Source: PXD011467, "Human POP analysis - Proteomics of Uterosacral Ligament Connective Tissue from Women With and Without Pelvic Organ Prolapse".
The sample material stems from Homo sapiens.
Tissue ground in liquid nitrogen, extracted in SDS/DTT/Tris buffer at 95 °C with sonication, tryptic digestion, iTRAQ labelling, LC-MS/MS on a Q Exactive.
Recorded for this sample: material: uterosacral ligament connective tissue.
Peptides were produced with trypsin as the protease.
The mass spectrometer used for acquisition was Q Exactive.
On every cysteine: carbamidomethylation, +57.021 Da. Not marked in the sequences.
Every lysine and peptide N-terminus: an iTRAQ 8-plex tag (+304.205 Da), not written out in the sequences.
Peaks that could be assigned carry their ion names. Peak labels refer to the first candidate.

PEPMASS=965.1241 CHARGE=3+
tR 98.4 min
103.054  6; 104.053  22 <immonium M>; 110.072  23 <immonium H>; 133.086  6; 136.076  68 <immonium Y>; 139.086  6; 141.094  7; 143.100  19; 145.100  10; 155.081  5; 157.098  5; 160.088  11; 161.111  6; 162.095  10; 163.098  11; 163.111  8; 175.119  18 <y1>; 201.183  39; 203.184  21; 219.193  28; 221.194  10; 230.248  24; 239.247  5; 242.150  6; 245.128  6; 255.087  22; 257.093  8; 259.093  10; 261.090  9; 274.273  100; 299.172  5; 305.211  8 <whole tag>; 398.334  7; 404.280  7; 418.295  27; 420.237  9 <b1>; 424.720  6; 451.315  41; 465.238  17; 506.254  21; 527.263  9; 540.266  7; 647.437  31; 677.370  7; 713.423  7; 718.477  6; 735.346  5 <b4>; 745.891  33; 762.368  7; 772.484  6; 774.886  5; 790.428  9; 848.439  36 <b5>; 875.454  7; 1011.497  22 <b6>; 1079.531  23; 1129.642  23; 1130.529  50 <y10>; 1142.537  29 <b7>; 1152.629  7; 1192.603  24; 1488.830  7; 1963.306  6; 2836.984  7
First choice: DNSNLYMVMEYVPGGEMFSHLR
Estimated confidence: 90%
Molecular formula: C120[13C]7H193N32[15N]O38S3 | Error: -1.6 ppm | Bonds covered: 7 of 21 | Observed mass: 2892.350 Da | Residues whose order the peaks leave open: N2-N4, V8-V12, P13-L21